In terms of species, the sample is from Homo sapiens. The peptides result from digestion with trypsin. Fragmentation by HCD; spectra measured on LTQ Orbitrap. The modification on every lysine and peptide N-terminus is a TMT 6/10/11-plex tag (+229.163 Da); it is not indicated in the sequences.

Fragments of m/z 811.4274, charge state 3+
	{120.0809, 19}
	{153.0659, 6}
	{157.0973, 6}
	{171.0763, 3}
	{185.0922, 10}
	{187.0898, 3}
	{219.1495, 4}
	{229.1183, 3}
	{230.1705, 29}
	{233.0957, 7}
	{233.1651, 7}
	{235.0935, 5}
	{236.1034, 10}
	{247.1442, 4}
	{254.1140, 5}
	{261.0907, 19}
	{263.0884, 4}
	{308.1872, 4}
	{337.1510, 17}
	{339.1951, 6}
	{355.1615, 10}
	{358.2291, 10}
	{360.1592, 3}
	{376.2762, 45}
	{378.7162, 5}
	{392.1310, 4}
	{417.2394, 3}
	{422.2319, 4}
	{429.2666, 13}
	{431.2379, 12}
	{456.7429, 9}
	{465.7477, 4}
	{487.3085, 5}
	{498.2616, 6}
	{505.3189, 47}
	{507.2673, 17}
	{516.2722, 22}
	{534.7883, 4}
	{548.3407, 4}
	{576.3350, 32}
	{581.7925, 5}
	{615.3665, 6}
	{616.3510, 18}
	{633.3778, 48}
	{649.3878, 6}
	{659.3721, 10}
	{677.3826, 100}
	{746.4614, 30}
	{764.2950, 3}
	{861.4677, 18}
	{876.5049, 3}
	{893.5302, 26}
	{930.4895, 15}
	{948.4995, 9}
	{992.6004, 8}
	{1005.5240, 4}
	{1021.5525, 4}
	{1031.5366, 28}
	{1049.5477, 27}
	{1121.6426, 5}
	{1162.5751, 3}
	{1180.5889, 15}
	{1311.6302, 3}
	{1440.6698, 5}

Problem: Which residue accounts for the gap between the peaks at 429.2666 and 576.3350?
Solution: The difference is 147.0684, which corresponds to phenylalanine (F), residue mass 147.0684.

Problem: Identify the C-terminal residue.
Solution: Residue: lysine (K).

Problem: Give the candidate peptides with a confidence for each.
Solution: QAFTPSSTMMEVFLQEK
Confidence: 0.99
Alternative assignments: n/a

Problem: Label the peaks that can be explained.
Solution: imm. F 120.0809, int PS-CO 157.0973, int PS 185.0922, int VF-CO 219.1495, int EV 229.1183, intact tag 230.1705, int TM 233.0957, int MM-CO 235.0935, int VF 247.1442, int ME 261.0907, int MM 263.0884, y3-H2O 2+ 308.1872, b1 358.2291, int MEV 360.1592, y1 376.2762, int MME 392.1310, b2 429.2666, y2-H2O 487.3085, y2 505.3189, a3 548.3407, b3 576.3350, y3-H2O 615.3665, y3-NH3 616.3510, y3 633.3778, a4 649.3878, b4-H2O 659.3721, b4 677.3826, y4 746.4614, b6 861.4677, y5-NH3 876.5049, y5 893.5302, b7-H2O 930.4895, b7 948.4995, y6 992.6004, a8 1021.5525, b8-H2O 1031.5366, b8 1049.5477, y7 1121.6426, b9-H2O 1162.5751, b9 1180.5889, b10 1311.6302, b11 1440.6698